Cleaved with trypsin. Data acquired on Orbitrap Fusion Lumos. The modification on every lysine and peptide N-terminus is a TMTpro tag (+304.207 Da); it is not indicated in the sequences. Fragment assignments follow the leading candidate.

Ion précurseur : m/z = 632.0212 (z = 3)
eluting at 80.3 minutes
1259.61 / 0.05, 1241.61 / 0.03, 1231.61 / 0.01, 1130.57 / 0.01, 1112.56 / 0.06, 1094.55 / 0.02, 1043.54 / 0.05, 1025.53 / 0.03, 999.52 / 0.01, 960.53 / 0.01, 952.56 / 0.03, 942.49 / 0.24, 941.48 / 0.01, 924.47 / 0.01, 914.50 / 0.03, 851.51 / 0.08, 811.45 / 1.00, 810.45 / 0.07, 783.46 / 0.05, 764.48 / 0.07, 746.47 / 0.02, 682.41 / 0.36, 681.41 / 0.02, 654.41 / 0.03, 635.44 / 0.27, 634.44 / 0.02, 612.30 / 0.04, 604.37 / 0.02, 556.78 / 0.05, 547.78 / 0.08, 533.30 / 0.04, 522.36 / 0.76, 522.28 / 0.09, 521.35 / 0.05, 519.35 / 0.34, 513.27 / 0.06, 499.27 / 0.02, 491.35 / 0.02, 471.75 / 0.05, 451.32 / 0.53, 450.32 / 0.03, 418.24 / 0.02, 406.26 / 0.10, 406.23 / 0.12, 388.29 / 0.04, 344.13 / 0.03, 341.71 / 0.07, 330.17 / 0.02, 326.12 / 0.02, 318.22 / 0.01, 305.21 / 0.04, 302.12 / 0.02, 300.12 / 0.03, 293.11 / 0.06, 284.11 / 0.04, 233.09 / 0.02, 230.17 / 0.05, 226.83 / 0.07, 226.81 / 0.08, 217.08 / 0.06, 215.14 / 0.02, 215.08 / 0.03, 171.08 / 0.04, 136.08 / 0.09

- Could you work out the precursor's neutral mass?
  1893.042 Da [(m/z − 1.00728) × 3].

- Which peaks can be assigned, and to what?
  451.32 [y1]; 522.36 [y2]; 635.44 [y3]; 318.22 [y3(2+)]; 764.48 [y4]; 851.51 [y5]; 952.56 [y6]; 406.26 [b1]; 519.35 [b2]; 682.41 [b3]; 811.45 [b4]; 942.49 [b5]; 1043.54 [b6]; 1130.57 [b7]; 1259.61 [b8]; 746.47 [y4-H2O]; 533.30 [y7-H2O(2+)]; 924.47 [b5-H2O]; 1025.53 [b6-H2O]; 1112.56 [b7-H2O]; 1241.61 [b8-H2O]; 491.35 [a2]; 654.41 [a3]; 783.46 [a4]; 914.50 [a5]; 215.08 [internal-MT-H2O]; 217.08 [internal-SE]; 233.09 [internal-MT]; 293.11 [internal-YE]; 330.17 [internal-SEL]; 136.08 [imm(Y)]; 305.21 [intact tag]

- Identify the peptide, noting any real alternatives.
  TIYEMTSELAK
Est. probability: 99%
Runners-up: none in contention

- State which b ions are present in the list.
  b1, b2, b3, b4, b5, b6, b7 and b8.

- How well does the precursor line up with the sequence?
  Calc. m/z 632.0211, error +0.2 ppm.

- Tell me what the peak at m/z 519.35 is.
  m/z 519.35 corresponds to b2, i.e. the first 2 residues (TI), charge 1+.

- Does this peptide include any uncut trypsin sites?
  Count: 0.